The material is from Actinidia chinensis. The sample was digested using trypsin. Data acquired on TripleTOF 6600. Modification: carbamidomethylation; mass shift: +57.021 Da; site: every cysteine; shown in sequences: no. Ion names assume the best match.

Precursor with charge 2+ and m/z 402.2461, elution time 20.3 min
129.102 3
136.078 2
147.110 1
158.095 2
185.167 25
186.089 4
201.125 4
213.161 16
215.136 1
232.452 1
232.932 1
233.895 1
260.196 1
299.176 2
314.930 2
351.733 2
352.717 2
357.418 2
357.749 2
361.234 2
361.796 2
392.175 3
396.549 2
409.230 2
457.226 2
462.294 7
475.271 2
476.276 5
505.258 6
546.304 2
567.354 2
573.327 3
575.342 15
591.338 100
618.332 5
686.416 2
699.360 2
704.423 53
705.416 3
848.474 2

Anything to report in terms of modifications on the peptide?
Negative.

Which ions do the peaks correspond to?
260.196 y(2) +IK
462.294 y(4) +TT
591.338 y(5) +E
704.423 y(6) +L
352.717 y(6)(2+)
213.161 b(2) +VL
129.102 y(1)-H2O
573.327 y(5)-H2O
686.416 y(6)-H2O
185.167 a(2)

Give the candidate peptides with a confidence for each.
VLETTIK
Posterior probability: 0.99